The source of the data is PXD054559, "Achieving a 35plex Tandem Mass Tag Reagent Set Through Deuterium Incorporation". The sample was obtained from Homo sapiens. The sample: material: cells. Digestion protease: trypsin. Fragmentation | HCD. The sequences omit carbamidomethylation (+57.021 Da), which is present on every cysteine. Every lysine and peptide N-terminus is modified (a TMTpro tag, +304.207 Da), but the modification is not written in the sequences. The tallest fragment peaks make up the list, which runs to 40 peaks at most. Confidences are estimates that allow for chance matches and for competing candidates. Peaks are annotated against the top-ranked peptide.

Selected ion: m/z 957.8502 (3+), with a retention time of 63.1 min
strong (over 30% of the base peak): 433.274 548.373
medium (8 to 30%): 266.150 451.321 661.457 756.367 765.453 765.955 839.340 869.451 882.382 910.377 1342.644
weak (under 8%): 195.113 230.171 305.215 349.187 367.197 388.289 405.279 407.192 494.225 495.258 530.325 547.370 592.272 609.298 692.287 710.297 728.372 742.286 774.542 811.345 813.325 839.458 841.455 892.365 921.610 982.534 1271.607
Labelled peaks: 548.37 -> y2, 433.27 -> b1, 661.46 -> y3, 765.96 -> y11^2 iso1, 765.45 -> y11^2, 451.32 -> y1, 1342.64 -> b10, 266.15 -> int(APP), 609.30 -> int(PPATQN), 774.54 -> y4, 367.20 -> int(PPAT), 405.28 -> a1, 407.19 -> int(PPPD), 495.26 -> int(PPATQ), 530.33 -> b2, 1271.61 -> b9, 305.22 -> whole tag, 839.46 -> b5, 195.11 -> int(PP), 494.23 -> int(PPPDS), 921.61 -> y5
Possible peptides:
* QPPPDSSEEAPPATQNFIIPK, probability 0.99
Formula: C117[13C]14H205N27[15N]4O40
Mass error: -0.8 ppm
Explained intensity: 70%
Bond coverage: 10 of 20
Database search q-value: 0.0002
Measured neutral mass: 2870.529 Da
Stretches of unproven order: P3-D5, S6-E9, P11-N16